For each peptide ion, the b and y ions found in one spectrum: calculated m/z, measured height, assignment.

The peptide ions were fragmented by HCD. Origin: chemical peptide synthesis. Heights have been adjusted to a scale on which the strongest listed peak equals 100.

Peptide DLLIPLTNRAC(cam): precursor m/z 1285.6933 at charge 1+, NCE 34
179.048 -> 4 [y1]
229.118 -> 32 [b2]
250.086 -> 3 [y2]
342.202 -> 49 [b3]
406.187 -> 8 [y3]
455.286 -> 9 [b4]
520.230 -> 8 [y4]
552.339 -> 4 [b5]
621.277 -> 8 [y5]
734.361 -> 2 [y6]
766.471 -> 1 [b7]
831.414 -> 27 [y7]
944.498 -> 6 [y8]
1036.615 -> 27 [b9]
1057.582 -> 5 [y9]
1107.652 -> 18 [b10]
1170.666 -> 100 [y10]

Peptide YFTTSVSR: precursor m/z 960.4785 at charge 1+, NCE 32
175.119 -> 100 [y1]
262.151 -> 24 [y2]
311.139 -> 49 [b2]
361.219 -> 16 [y3]
412.187 -> 35 [b3]
448.251 -> 27 [y4]
549.299 -> 21 [y5]
650.347 -> 20 [y6]

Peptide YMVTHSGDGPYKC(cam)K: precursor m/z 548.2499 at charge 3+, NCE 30
147.113 -> 6 [y1]
295.111 -> 30 [b2]
307.143 -> 18 [y2]
348.181 -> 6 [y5++]
376.692 -> 29 [y6++]
394.180 -> 3 [b3]
435.238 -> 5 [y3]
462.716 -> 1 [y8++]
506.232 -> 7 [y9++]
574.761 -> 40 [y10++]
598.302 -> 5 [y4]
625.285 -> 49 [y11++]
632.286 -> 1 [b5]
674.819 -> 100 [y12++]
695.354 -> 4 [y5]
740.340 -> 49 [y13++]
752.376 -> 16 [y6]
867.403 -> 2 [y7]
891.367 -> 7 [b8]
924.424 -> 8 [y8]
948.388 -> 2 [b9]
1011.456 -> 17 [y9]
1045.441 -> 1 [b10]
1148.515 -> 2 [y10]
1249.563 -> 1 [y11]